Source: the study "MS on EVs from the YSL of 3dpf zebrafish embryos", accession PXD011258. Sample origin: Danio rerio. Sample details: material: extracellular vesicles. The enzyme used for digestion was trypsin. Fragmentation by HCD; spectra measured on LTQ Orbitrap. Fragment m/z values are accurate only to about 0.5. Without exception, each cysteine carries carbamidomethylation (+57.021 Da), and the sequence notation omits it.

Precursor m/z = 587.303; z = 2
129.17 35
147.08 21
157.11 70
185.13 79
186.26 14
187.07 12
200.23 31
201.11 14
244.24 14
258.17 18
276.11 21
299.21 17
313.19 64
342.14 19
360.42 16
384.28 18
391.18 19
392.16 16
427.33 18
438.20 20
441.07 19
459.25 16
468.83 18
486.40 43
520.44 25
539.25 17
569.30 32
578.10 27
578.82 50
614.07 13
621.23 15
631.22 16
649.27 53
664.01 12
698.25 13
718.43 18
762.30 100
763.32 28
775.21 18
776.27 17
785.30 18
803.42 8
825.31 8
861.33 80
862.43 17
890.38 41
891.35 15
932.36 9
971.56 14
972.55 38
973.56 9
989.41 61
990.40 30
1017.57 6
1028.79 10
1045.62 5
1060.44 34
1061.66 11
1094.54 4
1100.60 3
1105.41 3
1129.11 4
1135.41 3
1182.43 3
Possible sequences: {"LAQVLEEDEK": "99%"}
Calculated monoisotopic mass: 1172.5925 Da
Species: Danio rerio
Residues the ladder does not order: none
Peaks accounted for:
m/z 147.08: y1
m/z 276.11: y2
m/z 391.18: y3
m/z 649.27: y5
m/z 762.30: y6
m/z 861.33: y7
m/z 989.41: y8
m/z 1060.44: y9
m/z 185.13: b2
m/z 313.19: b3
m/z 129.17: y1-H2O
m/z 258.17: y2-H2O
m/z 631.22: y5-H2O
m/z 157.11: a2
m/z 384.28: a4
m/z 578.10: prec-H2O^2
m/z 763.32: y6+i
m/z 862.43: y7+i
m/z 990.40: y8+i